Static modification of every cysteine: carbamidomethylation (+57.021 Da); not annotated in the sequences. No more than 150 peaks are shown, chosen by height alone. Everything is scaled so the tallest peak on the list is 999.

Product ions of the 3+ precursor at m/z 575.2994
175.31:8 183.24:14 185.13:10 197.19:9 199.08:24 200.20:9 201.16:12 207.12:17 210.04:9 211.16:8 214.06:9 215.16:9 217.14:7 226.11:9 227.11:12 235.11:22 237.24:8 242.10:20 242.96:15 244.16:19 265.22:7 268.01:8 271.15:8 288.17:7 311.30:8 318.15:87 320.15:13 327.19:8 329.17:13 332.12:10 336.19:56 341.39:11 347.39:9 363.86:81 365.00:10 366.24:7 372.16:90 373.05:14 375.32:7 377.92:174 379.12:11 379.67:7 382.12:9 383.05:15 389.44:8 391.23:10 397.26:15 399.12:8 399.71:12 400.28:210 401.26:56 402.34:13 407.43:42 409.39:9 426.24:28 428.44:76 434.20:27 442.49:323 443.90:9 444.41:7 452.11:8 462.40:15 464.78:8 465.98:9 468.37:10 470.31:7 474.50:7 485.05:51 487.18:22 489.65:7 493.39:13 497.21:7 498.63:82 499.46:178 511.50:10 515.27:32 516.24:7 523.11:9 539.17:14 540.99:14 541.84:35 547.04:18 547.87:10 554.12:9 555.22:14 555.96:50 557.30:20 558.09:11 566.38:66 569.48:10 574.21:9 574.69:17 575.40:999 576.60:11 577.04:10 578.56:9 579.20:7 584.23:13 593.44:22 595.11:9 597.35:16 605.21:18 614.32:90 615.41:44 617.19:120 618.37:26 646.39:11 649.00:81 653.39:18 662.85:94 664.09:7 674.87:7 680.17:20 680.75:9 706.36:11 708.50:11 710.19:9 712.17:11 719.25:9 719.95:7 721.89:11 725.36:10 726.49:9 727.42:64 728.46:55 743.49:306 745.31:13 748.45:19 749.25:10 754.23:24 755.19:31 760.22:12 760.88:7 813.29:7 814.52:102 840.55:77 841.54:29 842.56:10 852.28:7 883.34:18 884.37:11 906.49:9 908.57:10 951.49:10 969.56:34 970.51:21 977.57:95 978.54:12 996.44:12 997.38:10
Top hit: SRFPEHELIVDPQR as its M+1 isotope
Certainty: low
Observed mass: 1722.876 Da (M+1 peak)
Identified fragments:
y3 400.28
y4 515.27
y5 614.32
y6 727.42
y7 840.55
y8 969.56
b2 244.16
b3 391.23
b5 617.19
b6++ 377.92
b7++ 442.49
b8++ 498.63
y3 iso1 401.26
y4 iso1 516.24
y5 iso1 615.41
y7 iso1 841.54
y8 iso1 970.51

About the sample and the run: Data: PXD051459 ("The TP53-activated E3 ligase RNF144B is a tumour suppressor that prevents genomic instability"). The sample analysed here came from Mus musculus. The sample: material: oncogene-expressing (E1A, HRas G12V) mouse embryonic fibroblasts; genotype: control shRNA (Renilla); medium: DMEM with 10% FBS. Enzymatic digestion was performed using trypsin. Mass spectrometer Orbitrap Eclipse, fragmentation HCD. The fragment scans are low resolution (about ±0.5 m/z).